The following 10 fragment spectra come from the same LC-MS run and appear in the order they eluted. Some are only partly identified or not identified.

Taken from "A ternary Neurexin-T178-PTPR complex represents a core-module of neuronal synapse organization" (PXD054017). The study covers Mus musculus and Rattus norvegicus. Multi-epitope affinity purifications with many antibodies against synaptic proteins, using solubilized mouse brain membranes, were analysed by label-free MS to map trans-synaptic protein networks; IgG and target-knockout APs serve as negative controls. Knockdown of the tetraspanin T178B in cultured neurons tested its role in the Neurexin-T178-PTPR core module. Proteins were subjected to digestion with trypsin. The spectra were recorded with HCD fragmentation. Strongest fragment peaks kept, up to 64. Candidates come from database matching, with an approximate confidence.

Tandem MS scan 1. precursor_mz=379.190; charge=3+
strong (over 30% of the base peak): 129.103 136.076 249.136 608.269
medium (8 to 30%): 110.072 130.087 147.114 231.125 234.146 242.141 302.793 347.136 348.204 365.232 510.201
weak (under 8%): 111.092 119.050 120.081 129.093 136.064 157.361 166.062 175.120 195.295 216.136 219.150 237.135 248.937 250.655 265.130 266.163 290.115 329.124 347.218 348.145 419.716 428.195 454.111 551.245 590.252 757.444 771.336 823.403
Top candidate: KHVYGN[Ammonia-loss]GYSK
Confidence in the match: 0.70
Peaks accounted for: {"147.114": "y1+", "234.146": "y2+", "551.245": "y5+", "608.269": "y6+", "771.336": "y7+", "266.163": "b2+", "365.232": "b3+", "129.103": "y1-H2O+", "130.087": "y1-NH3+", "216.136": "y2-H2O+", "249.136": "b2-NH3+", "347.218": "b3-H2O+", "348.204": "b3-NH3+", "237.135": "int HV", "110.072": "imm H", "136.076": "imm Y"}

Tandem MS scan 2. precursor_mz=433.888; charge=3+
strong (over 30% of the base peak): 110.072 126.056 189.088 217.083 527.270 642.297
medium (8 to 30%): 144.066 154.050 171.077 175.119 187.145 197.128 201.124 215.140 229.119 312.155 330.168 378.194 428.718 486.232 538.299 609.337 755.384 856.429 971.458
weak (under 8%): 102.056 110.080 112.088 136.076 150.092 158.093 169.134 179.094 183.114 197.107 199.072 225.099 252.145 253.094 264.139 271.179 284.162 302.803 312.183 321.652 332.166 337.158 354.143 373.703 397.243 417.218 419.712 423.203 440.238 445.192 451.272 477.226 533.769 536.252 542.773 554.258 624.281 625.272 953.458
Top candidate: [Formyl]-SHTLSHASYLR
Confidence in the match: 0.55
Lower-ranked matches: SHT[Formyl]LSHASYLR (prob. 0.10); S[Formyl]HTLSHASYLR (prob. 0.10)
Peaks accounted for (top candidate): {"175.119": "y1+", "451.272": "y3+", "538.299": "y4+", "609.337": "y5+", "373.703": "y6++", "417.218": "y7++", "253.094": "b2+", "354.143": "b3+", "554.258": "b5+", "158.093": "y1-NH3+", "271.179": "y2-NH3+", "536.252": "b5-H2O+", "337.158": "b6-H2O++", "225.099": "a2+", "110.072": "imm H", "112.088": "imm R-NH3", "136.076": "imm Y"}

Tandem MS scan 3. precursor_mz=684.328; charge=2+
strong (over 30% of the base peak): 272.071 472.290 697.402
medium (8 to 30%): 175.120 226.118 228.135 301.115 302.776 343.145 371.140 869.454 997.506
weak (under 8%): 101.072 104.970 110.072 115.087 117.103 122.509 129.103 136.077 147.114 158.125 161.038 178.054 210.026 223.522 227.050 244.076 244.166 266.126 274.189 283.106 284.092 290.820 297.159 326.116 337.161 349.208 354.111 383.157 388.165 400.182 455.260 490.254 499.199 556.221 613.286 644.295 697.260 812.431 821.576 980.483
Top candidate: C[Carbamidomethyl]Q[Ammonia-loss]VQGDPQPTVR
Confidence in the match: 0.75
Peaks accounted for: {"175.120": "y1+", "274.189": "y2+", "472.290": "y4+", "697.402": "y6+", "349.208": "y6++", "812.431": "y7+", "869.454": "y8+", "997.506": "y9+", "272.071": "b2+", "371.140": "b3+", "499.199": "b4+", "556.221": "b5+", "455.260": "y4-NH3+", "980.483": "y9-NH3+", "490.254": "y9-H2O++", "354.111": "b3-NH3+", "244.076": "a2+", "343.145": "a3+", "226.118": "int PQ", "228.135": "int VQ", "301.115": "int QGD", "400.182": "int VQGD", "101.072": "imm Q"}

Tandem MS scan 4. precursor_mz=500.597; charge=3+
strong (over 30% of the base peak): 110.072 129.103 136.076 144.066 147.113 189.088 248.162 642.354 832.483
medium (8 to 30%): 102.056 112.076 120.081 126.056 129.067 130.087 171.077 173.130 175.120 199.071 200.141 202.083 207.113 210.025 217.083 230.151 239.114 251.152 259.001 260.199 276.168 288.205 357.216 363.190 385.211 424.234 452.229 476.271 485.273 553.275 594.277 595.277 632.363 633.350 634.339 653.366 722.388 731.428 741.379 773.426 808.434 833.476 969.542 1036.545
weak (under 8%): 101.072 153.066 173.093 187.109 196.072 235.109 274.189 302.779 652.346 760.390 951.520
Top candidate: DTSNLHTVK[Formyl]IDTK
Confidence in the match: 0.90
Peaks accounted for: {"147.113": "y1+", "248.162": "y2+", "363.190": "y3+", "476.271": "y4+", "632.363": "y5+", "731.428": "y6+", "832.483": "y7+", "969.542": "y8+", "485.273": "y8++", "642.354": "y11++", "217.083": "b2+", "129.103": "y1-H2O+", "130.087": "y1-NH3+", "230.151": "y2-H2O+", "173.093": "y3-H2O++", "357.216": "y6-H2O++", "951.520": "y8-H2O+", "633.350": "y11-H2O++", "199.071": "b2-H2O+", "189.088": "a2+", "202.083": "int SN", "239.114": "int HT", "251.152": "int LH", "385.211": "int K[Formyl]ID", "452.229": "int SNLH", "110.072": "imm H"}

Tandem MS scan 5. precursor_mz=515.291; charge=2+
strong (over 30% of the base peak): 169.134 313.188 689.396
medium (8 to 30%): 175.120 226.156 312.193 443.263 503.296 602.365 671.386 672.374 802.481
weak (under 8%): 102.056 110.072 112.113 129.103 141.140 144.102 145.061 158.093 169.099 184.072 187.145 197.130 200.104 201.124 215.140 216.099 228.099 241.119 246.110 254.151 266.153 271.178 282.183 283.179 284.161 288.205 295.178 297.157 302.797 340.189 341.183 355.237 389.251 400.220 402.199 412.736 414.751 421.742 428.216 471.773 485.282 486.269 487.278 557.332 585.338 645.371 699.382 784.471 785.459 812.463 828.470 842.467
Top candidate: SGT[Dehydrated]ISVNTLR
Confidence in the match: 0.85
Peaks accounted for: {"175.120": "y1+", "288.205": "y2+", "389.251": "y3+", "503.296": "y4+", "602.365": "y5+", "689.396": "y6+", "802.481": "y7+", "443.263": "y8++", "471.773": "y9++", "145.061": "b2+", "228.099": "b3+", "341.183": "b4+", "428.216": "b5+", "158.093": "y1-NH3+", "271.178": "y2-NH3+", "485.282": "y4-H2O+", "486.269": "y4-NH3+", "585.338": "y5-NH3+", "671.386": "y6-H2O+", "672.374": "y6-NH3+", "784.471": "y7-H2O+", "785.459": "y7-NH3+", "200.104": "a3+", "313.188": "a4+", "400.220": "a5+", "169.134": "int T[Dehydrated]I-CO", "187.145": "int TL-CO", "197.130": "int T[Dehydrated]I", "201.124": "int IS", "215.140": "int TL", "216.099": "int NT", "254.151": "int GT[Dehydrated]I", "266.153": "int T[Dehydrated]IS-H2O", "284.161": "int T[Dehydrated]IS", "402.199": "int SVNT"}

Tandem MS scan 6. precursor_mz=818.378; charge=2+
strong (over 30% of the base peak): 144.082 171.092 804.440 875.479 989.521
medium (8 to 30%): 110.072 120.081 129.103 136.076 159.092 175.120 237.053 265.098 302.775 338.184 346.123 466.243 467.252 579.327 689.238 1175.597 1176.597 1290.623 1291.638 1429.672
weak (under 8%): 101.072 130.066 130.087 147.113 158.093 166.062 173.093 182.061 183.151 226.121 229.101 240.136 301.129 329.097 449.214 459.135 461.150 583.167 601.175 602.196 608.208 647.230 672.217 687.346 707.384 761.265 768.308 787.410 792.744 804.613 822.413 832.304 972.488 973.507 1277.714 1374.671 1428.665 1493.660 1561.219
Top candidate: [Formyl]-WMDWNAPQIQYR
Confidence in the match: 0.90
Peaks accounted for: {"175.120": "y1+", "338.184": "y2+", "466.243": "y3+", "579.327": "y4+", "707.384": "y5+", "804.440": "y6+", "875.479": "y7+", "989.521": "y8+", "1175.597": "y9+", "1290.623": "y10+", "346.123": "b2+", "461.150": "b3+", "647.230": "b4+", "761.265": "b5+", "832.304": "b6+", "158.093": "y1-NH3+", "449.214": "y3-NH3+", "787.410": "y6-NH3+", "972.488": "y8-NH3+", "226.121": "int PQ", "301.129": "int WN", "101.072": "imm Q", "136.076": "imm Y", "159.092": "imm W", "1176.597": "y9+ isotope"}

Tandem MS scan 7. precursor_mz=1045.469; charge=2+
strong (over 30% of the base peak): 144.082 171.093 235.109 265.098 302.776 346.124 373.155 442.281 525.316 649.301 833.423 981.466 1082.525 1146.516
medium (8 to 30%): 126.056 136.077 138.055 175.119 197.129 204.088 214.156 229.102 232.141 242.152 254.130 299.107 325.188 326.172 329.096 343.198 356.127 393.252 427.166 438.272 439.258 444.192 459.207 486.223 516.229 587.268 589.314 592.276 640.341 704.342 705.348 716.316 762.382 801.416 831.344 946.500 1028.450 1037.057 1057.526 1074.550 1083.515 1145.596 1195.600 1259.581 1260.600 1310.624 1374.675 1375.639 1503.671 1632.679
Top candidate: [Formyl]-WMLGAEDLTPEDDM[Oxidation]PIGR
Confidence in the match: 0.90
Peaks accounted for: {"175.119": "y1+", "232.141": "y2+", "442.281": "y4+", "589.314": "y5+", "704.342": "y6+", "1146.516": "y10+", "1503.671": "y13+", "346.124": "b2+", "459.207": "b3+", "516.229": "b4+", "587.268": "b5+", "716.316": "b6+", "831.344": "b7+", "525.316": "y5-CH4SO+", "640.341": "y6-CH4SO+", "981.466": "y9-CH4SO+", "1028.450": "y9-NH3+", "1195.600": "y11-CH4SO+", "1310.624": "y12-CH4SO+", "242.152": "int LGA"}

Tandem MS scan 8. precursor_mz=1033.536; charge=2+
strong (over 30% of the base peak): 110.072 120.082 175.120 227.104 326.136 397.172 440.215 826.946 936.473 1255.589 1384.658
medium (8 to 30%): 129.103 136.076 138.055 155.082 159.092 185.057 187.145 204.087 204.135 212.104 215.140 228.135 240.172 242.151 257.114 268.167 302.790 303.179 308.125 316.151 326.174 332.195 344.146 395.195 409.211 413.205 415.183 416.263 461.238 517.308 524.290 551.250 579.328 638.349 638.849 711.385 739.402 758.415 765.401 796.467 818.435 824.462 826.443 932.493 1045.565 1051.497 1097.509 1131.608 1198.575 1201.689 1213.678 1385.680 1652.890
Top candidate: [Formyl]-IDSAPGLGDFLQLHIEQGK
Confidence in the match: 0.35
Peaks accounted for: {"204.135": "y2+", "332.195": "y3+", "461.238": "y4+", "711.385": "y6+", "824.462": "y7+", "826.443": "y15++", "257.114": "b2+", "344.146": "b3+", "415.183": "b4+", "129.103": "y1-H2O+", "326.136": "b3-H2O+", "397.172": "b4-H2O+", "551.250": "b6-H2O+", "316.151": "a3+", "228.135": "int GLG", "268.167": "int PGL", "440.215": "int PGLGD", "110.072": "imm H", "120.082": "imm F"}

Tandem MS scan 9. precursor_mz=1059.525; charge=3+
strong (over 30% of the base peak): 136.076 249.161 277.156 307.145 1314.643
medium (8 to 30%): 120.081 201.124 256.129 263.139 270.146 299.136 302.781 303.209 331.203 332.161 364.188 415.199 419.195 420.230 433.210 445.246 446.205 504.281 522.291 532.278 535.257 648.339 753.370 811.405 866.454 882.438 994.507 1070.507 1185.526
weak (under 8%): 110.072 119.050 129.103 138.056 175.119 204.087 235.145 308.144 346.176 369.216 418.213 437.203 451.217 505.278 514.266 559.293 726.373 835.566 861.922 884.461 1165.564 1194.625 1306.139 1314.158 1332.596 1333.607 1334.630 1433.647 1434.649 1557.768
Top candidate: YLSSVPSNFIGHLQSLTFN[Deamidated]GMAYIDLC[Carbamidomethyl]K
Confidence in the match: 0.99
Peaks accounted for: {"307.145": "y2+", "420.230": "y3+", "535.257": "y4+", "648.339": "y5+", "811.405": "y6+", "882.438": "y7+", "1070.507": "y9+", "1185.526": "y10+", "1332.596": "y11+", "1433.647": "y12+", "1314.158": "y23++", "277.156": "b2+", "364.188": "b3+", "451.217": "b4+", "129.103": "y1-H2O+", "346.176": "b3-H2O+", "433.210": "b4-H2O+", "532.278": "b5-H2O+", "249.161": "a2+", "201.124": "int LS", "299.136": "int PSN", "446.205": "int PSNF", "559.293": "int PSNFI", "110.072": "imm H", "120.081": "imm F", "136.076": "imm Y", "1333.607": "y11+ isotope", "1434.649": "y12+ isotope"}

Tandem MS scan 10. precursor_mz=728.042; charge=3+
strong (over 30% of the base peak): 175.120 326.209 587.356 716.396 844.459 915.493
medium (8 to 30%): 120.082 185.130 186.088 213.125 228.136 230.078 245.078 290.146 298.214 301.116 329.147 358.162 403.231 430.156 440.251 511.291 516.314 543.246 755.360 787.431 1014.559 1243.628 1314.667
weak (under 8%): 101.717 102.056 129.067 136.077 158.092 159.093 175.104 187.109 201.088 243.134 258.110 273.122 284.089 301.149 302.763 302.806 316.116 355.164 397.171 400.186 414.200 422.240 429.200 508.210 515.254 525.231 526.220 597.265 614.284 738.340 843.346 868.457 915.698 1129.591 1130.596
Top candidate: [Formyl]-ALINADELANDVAGAEALLDR
Confidence in the match: 0.85
Peaks accounted for: {"175.120": "y1+", "290.146": "y2+", "403.231": "y3+", "516.314": "y4+", "587.356": "y5+", "716.396": "y6+", "787.431": "y7+", "844.459": "y8+", "915.493": "y9+", "1014.559": "y10+", "1129.591": "y11+", "1243.628": "y12+", "1314.667": "y13+", "213.125": "b2+", "326.209": "b3+", "440.251": "b4+", "511.291": "b5+", "755.360": "b7+", "868.457": "b8+", "158.092": "y1-NH3+", "273.122": "y2-NH3+", "422.240": "b4-H2O+", "738.340": "b7-NH3+", "185.130": "a2+", "298.214": "a3+", "129.067": "int AG", "186.088": "int NA", "201.088": "int AE", "228.136": "int IN", "230.078": "int ND", "243.134": "int EL", "245.078": "int DE", "258.110": "int GAE", "301.116": "int NAD", "316.116": "int ADE", "329.147": "int NDV", "358.162": "int DEL", "400.186": "int ANDV", "414.200": "int INAD", "429.200": "int ADEL", "430.156": "int NADE", "102.056": "imm E", "1130.596": "y11+ isotope"}